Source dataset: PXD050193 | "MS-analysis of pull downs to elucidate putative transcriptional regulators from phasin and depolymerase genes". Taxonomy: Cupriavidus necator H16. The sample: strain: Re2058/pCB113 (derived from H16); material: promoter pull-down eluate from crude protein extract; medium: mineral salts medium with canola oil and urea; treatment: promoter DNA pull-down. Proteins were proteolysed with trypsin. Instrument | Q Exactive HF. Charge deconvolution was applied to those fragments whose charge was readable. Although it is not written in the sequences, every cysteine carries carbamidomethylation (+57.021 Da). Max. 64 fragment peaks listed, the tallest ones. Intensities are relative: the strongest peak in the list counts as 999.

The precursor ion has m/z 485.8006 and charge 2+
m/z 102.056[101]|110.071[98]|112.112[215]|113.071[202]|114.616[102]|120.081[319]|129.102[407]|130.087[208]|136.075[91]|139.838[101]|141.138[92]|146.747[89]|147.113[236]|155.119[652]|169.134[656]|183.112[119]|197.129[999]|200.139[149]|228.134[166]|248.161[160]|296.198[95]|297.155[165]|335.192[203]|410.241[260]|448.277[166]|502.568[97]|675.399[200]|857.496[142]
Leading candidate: (+26.02)-LGVNIISTK
Posterior probability: 0.85
Modifications: an acetaldehyde adduct on the N-terminus | Intensity explained: 63% | Backbone bonds with an ion: 7 of 8 | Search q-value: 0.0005 | Protein: ABC-type transporter, periplasmic component: PAAT family (H16_A0472, Q0KEE9) | Species: Cupriavidus necator
Labelled peaks:
197.129 → b2
169.134 → a2
129.102 → y1-H2O
410.241 → b4
147.113 → y1
112.112 → a1
130.087 → y1-NH3
335.192 → y3
675.399 → y6
448.277 → y4
228.134 → int. NI
248.161 → y2
200.139 → int. NI-CO
296.198 → b3